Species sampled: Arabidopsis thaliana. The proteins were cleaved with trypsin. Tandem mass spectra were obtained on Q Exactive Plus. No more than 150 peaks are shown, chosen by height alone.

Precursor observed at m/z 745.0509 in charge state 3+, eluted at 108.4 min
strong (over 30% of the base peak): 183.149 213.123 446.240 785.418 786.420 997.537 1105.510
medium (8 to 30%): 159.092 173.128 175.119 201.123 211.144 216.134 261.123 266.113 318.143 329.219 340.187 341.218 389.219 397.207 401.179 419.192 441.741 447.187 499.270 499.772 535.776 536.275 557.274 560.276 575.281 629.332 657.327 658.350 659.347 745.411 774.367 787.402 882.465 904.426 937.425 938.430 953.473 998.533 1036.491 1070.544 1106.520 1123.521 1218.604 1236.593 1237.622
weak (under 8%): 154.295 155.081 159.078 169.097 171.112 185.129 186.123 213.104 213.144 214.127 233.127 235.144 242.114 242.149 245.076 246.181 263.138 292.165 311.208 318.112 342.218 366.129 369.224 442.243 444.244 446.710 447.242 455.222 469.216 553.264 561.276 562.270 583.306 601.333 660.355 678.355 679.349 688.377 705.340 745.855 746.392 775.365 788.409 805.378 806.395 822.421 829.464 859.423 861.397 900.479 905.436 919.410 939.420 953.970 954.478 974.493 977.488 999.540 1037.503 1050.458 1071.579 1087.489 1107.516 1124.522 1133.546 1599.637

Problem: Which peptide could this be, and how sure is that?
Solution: LSKDQSDYVSIPIEGPYKPP 0.99

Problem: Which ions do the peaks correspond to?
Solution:
* 155.081 = GP internal
* 171.112 = y3++
* 173.128 = a2+
* 183.149 = IP-CO internal
* 201.123 = b2+
* 211.144 = IP internal
* 213.123 = y2+
* 214.127 = y2+ isotope
* 216.134 = SK internal
* 233.127 = PY-CO internal
* 235.144 = YV-CO internal
* 261.123 = PY internal
* 263.138 = YV internal
* 292.165 = YK internal
* 311.208 = b3-H2O+
* 318.143 = GPY internal
* 329.219 = b3+
* 340.187 = PIE internal
* 341.218 = y3+
* 366.129 = SDY internal
* 389.219 = PYK internal
* 397.207 = PIEG internal
* 441.741 = y8-H2O++
* 442.243 = y8-H2O++ isotope
* 444.244 = b4+
* 446.240 = GPYK internal
* 447.187 = EGPY internal
* 447.242 = GPYK internal isotope
* 469.216 = b8++
* 499.270 = y9++
* 499.772 = y9++ isotope
* 553.264 = b10-H2O++
* 562.270 = b10++
* 601.333 = y5+
* 657.327 = PIEGPY internal
* 658.350 = y6+
* 774.367 = b7+
* 775.365 = b7+ isotope
* 787.402 = y7+
* 788.409 = y7+ isotope
* 822.421 = y15-H2O++
* 882.465 = y8-H2O+
* 900.479 = y8+
* 919.410 = b8-H2O+
* 937.425 = b8+
* 938.430 = b8+ isotope
* 997.537 = y9+
* 998.533 = y9+ isotope
* 999.540 = y9+ 2nd isotope
* 1036.491 = b9+
* 1105.510 = b10-H2O+
* 1106.520 = b10-H2O+ isotope
* 1107.516 = b10-H2O+ 2nd isotope
* 1123.521 = b10+
* 1124.522 = b10+ isotope
* 1218.604 = b11-H2O+
* 1236.593 = b11+

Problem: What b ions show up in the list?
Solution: b2, b3, b4, b7, b8, b9, b10 and b11.

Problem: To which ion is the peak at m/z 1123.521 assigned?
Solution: It is b10+ at m/z 1123.521: the first 10 residues (LSKDQSDYVS), charge 1+.

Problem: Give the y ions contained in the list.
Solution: y2, y3, y5, y6, y7, y8 and y9.